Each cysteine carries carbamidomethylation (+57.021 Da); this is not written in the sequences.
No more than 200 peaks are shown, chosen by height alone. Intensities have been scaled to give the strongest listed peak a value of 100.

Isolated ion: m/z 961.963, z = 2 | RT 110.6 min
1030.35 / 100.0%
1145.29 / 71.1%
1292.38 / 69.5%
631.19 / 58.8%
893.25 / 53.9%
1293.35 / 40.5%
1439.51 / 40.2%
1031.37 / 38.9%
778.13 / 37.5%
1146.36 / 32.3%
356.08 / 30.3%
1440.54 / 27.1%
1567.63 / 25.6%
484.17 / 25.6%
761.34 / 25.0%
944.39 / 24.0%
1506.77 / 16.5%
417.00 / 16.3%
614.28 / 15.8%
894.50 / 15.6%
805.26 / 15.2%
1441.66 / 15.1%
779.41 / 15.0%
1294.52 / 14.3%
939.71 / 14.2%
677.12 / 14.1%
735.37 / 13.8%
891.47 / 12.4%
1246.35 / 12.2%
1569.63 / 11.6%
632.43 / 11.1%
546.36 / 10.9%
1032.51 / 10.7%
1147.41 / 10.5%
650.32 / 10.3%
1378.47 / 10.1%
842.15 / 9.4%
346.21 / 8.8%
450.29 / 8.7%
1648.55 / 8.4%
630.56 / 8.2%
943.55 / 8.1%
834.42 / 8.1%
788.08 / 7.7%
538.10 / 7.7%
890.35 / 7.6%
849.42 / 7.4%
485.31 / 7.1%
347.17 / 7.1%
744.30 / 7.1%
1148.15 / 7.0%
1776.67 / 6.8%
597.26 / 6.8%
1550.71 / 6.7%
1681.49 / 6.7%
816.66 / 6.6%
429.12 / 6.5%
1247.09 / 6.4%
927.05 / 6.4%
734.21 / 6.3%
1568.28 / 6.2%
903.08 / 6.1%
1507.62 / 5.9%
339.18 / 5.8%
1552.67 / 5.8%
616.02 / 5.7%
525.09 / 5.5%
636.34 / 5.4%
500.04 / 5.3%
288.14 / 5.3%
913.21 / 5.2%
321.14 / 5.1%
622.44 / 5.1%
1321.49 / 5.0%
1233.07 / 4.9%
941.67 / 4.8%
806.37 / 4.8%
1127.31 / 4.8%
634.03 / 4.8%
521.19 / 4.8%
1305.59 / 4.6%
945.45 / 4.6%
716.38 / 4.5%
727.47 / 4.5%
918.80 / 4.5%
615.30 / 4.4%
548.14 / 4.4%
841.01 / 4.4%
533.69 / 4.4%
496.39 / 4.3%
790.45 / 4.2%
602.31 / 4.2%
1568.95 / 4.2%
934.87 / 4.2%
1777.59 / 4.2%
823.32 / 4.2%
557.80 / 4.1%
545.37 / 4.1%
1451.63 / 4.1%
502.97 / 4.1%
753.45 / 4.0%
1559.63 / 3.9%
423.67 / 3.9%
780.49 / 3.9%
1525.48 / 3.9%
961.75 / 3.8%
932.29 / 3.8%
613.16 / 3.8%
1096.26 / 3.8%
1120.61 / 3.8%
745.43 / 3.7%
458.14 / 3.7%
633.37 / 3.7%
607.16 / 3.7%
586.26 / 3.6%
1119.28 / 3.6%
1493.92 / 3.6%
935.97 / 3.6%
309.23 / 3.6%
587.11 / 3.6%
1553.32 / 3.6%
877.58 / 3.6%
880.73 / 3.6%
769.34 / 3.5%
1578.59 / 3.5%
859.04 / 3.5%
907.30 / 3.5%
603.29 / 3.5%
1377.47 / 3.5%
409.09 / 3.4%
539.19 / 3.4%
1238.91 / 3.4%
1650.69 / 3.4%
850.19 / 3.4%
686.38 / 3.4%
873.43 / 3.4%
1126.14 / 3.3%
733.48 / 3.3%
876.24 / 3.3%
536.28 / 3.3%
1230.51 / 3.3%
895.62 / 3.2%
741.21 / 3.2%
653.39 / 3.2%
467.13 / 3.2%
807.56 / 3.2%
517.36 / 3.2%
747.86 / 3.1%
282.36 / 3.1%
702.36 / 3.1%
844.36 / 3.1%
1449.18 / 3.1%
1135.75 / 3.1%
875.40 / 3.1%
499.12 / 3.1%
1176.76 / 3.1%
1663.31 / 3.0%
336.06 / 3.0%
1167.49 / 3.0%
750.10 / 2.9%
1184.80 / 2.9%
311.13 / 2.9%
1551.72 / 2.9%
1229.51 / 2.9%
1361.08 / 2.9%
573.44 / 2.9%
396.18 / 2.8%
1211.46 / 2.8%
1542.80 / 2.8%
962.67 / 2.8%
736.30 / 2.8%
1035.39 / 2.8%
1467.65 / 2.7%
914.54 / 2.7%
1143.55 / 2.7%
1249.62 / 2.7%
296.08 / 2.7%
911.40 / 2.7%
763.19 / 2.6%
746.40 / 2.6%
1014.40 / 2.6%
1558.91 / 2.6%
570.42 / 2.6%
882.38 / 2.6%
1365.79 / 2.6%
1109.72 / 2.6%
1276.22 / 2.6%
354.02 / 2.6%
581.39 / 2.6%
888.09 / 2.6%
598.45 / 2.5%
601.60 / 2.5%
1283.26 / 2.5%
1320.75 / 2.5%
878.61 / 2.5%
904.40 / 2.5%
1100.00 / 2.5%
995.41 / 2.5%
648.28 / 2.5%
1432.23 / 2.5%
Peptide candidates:
* NQIQFFDPQQMEAAQK | near certain
Chemical formula: C84H127N23O27S | Monoisotopic mass: 1921.8992 Da | Bond coverage: 12 of 15 | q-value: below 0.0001 | Measured neutral mass: 1921.911 Da
Labelled peaks: y3 = 346.21, b3 = 356.08, y4 = 417.00, b4 = 484.17, b4 13C = 485.31, b5-H2O = 613.16, b5-NH3 = 614.28, b5-NH3 13C = 615.30, b5 = 631.19, y6 = 677.12, b6-NH3 = 761.34, b6 = 778.13, y7 = 805.26, y7 13C = 806.37, b7-NH3 = 876.24, b7 = 893.25, y9 = 1030.35, y9 13C = 1031.37, y10 = 1145.29, y10 13C = 1146.36, b10 = 1246.35, y11 = 1292.38, y11 13C = 1293.35, b11 = 1377.47, y12 = 1439.51, y12 13C = 1440.54, b13-H2O = 1559.63, y13 = 1567.63, b14 = 1648.55, b15 = 1776.67, b15 13C = 1777.59

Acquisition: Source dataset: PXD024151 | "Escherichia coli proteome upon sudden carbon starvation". The sample derives from Escherichia coli. The protein sample was treated with trypsin for digestion. Acquisition details: instrument LTQ Orbitrap Elite, fragmentation CID. Low-resolution MS/MS; allow 0.5 m/z on fragment masses.